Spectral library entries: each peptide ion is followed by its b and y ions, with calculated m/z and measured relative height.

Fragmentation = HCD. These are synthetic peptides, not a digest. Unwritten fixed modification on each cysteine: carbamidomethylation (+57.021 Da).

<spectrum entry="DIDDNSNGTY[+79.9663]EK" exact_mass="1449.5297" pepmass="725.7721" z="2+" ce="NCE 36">
<peak_mz>147.113 229.118 276.155 344.145 459.172 519.185 620.233 677.254 791.297 878.329 992.372 1107.399 1222.426</peak_mz>
<h>0.31 0.62 0.08 0.15 0.05 0.61 0.28 1.00 0.28 0.39 0.23 0.18 0.34</h>
<annotation>"y1" "b2" "y2" "b3" "b4" "y3" "y4" "y5" "y6" "y7" "y8" "y9" "y10"</annotation>
</spectrum>

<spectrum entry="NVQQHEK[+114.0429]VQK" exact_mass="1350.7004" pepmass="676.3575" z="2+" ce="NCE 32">
<peak_mz>147.113 214.119 275.171 342.177 374.240 441.743 470.236 539.275 569.802 603.305 607.295 616.378 619.336 736.337 745.420 882.479 978.475 1010.538 1077.544 1138.596 1205.602</peak_mz>
<h>0.49 0.49 0.36 0.34 0.31 0.12 0.14 0.11 0.26 0.08 0.18 0.35 0.50 0.30 0.45 1.00 0.35 0.38 0.43 0.51 0.23</h>
<annotation>"y1" "b2" "y2" "b3" "y3" "y6++" "b4" "b8++" "y8++" "b9++" "b5" "y4" "y9++" "b6" "y5" "y6" "b7" "y7" "b8" "y8" "b9"</annotation>
</spectrum>

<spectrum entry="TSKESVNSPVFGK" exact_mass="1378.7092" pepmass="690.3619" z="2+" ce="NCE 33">
<peak_mz>147.113 189.087 204.134 317.182 351.203 417.204 446.225 450.271 465.730 533.257 547.324 596.322 632.325 634.356 639.838 746.368 748.399 833.400 847.467 930.453 934.499 1029.521 1063.542 1176.589 1191.637 1233.611</peak_mz>
<h>0.23 0.14 0.73 0.18 1.00 0.03 0.49 0.05 0.04 0.17 0.67 0.92 0.15 0.34 0.24 0.06 0.52 0.12 0.27 0.02 0.89 0.13 0.76 0.06 0.10 0.03</h>
<annotation>"y1" "b2" "y2" "b3" "y3" "b8++" "b4" "y4" "b9++" "b5" "y5" "y11++" "b6" "y6" "y12++" "b7" "y7" "b8" "y8" "b9" "y9" "b10" "y10" "b11" "y11" "b12"</annotation>
</spectrum>

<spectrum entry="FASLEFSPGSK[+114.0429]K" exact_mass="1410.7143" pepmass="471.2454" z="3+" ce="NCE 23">
<peak_mz>219.113 306.145 315.682 359.198 389.251 419.229 432.732 476.283 497.254 533.304 548.271 553.796 597.312 630.357 632.830 695.340 717.389 782.372 864.457 993.500</peak_mz>
<h>0.13 0.03 1.00 0.13 0.01 0.01 0.02 0.03 0.03 0.14 0.11 0.03 0.15 0.60 0.05 0.11 0.07 0.03 0.04 0.02</h>
<annotation>"b2" "b3" "y5++" "y6++" "y2" "b4" "y7++" "y3" "y8++" "y4" "b5" "y9++" "y10++" "y5" "y11++" "b6" "y6" "b7" "y7" "y8"</annotation>
</spectrum>

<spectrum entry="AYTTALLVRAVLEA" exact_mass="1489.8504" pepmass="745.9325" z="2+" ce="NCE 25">
<peak_mz>219.098 235.108 332.182 336.155 431.250 437.203 495.293 508.240 530.811 580.345 621.324 636.887 658.388 701.409 734.408 757.457 833.477 870.541 983.625 989.578 1054.662 1060.615 1155.710 1159.683 1256.757 1272.767</peak_mz>
<h>0.30 0.29 0.55 0.16 0.04 0.07 0.19 0.27 0.30 0.23 0.26 0.13 0.47 0.09 0.16 0.64 0.05 0.67 0.77 0.16 0.32 0.36 0.24 1.00 0.18 0.56</h>
<annotation>"y2" "b2" "y3" "b3" "y4" "b4" "b9++" "b5" "b10++" "b11++" "b6" "b12++" "y6" "b13++" "b7" "y7" "b8" "y8" "y9" "b9" "y10" "b10" "y11" "b11" "y12" "b12"</annotation>
</spectrum>

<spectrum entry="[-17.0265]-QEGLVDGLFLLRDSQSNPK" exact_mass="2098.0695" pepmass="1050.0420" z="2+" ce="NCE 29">
<peak_mz>147.113 244.166 358.208 411.187 445.241 510.256 652.852 660.331 682.304 737.904 775.358 795.388 844.952 930.005 931.459 942.457 1044.543 1157.627 1304.696 1439.753 1474.801 1589.828 1654.844 1741.875 1855.918</peak_mz>
<h>0.06 0.71 0.07 0.21 0.07 0.13 0.03 0.15 0.13 1.00 0.02 0.11 0.03 0.03 0.08 0.03 0.06 0.03 0.06 0.09 0.02 0.05 0.03 0.03 0.10</h>
<annotation>"y1" "y2" "y3" "b4" "y4" "b5" "y11++" "y6" "b7" "y13++" "y7" "b8" "y15++" "y17++" "y8" "b9" "y9" "y10" "y11" "b13" "y13" "y14" "b15" "b16" "b17"</annotation>
</spectrum>

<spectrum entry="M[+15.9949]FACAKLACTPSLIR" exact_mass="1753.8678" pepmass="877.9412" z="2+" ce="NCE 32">
<peak_mz>175.119 288.203 295.111 366.148 488.319 526.179 579.837 585.372 597.216 615.355 686.420 695.371 725.311 730.889 804.423 838.395 846.450 909.432 917.487 1030.571 1158.666 1229.703 1389.734 1460.771</peak_mz>
<h>0.12 0.02 0.21 0.27 0.02 0.06 0.03 0.16 0.05 0.04 0.08 0.08 0.02 0.15 0.07 0.07 1.00 0.02 0.52 0.50 0.24 0.18 0.13 0.09</h>
<annotation>"y1" "y2" "b2" "b3" "y4" "b4" "y10++" "y5" "b5" "y11++" "y6" "y12++" "b6" "y13++" "y14++" "b7" "y7" "b8" "y8" "y9" "y10" "y11" "y12" "y13"</annotation>
</spectrum>

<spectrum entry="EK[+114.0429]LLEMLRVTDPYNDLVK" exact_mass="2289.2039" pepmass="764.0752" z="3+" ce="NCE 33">
<peak_mz>147.113 243.140 246.181 359.265 372.188 424.729 474.292 485.272 486.265 588.335 598.356 660.351 716.893 721.887 727.398 751.398 770.414 782.414 846.935 848.451 851.945 903.477 908.967 960.019 963.478 966.480 1064.526 1081.088 1163.594 1319.695 1442.767</peak_mz>
<h>0.51 0.09 0.32 0.21 0.22 0.09 0.09 0.17 0.04 0.11 0.05 0.11 0.14 0.06 0.02 0.04 0.03 0.44 0.68 1.00 0.02 0.81 0.02 0.90 0.09 0.04 0.07 0.03 0.05 0.02 0.03</h>
<annotation>"y1" "b3++" "y2" "y3" "b2" "y7++" "y4" "b3" "b7++" "y5" "b4" "y11++" "y12++" "b11++" "b5" "y6" "b12++" "y13++" "y14++" "y7" "b13++" "y15++" "b14++" "y16++" "y8" "b15++" "y9" "y17++" "y10" "y11" "b11"</annotation>
</spectrum>